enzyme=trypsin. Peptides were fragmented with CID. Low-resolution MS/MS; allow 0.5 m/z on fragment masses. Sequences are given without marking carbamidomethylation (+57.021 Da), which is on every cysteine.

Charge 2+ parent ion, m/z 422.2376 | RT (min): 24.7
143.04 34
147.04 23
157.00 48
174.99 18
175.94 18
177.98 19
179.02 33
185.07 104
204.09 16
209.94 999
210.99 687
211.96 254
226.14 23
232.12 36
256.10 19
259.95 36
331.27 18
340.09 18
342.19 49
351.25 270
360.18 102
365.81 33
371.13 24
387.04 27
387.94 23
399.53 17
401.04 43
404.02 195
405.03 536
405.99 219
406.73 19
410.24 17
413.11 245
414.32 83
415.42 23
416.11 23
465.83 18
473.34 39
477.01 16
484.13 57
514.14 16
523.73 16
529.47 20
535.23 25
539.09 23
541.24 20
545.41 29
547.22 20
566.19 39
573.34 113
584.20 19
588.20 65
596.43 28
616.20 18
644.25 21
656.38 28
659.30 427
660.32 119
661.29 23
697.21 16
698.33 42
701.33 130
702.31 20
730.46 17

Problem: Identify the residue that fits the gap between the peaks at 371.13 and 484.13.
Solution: Subtraction gives 113.00, which matches the residue mass of leucine or isoleucine (L/I) (113.08).

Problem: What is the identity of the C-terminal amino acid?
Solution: R, that is, arginine.

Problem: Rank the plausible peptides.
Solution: LAADLQGR
Confidence in the match: 99%

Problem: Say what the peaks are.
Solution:
ion	m/z
y2	232.12
y3	360.18
y4	473.34
y5	588.20
y6	659.30
b2	185.07
b4	371.13
b5	484.13
y3-H2O	342.19
prec-H2O++	413.11
y6 13C	660.32

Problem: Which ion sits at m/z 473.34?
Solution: m/z 473.34: y4, the last 4 residues (LQGR), charge 1+.

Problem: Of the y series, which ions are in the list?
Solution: y2, y3, y4, y5 and y6.

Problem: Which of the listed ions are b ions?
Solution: b2, b4 and b5.

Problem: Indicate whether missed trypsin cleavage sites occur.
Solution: Missed sites: 0.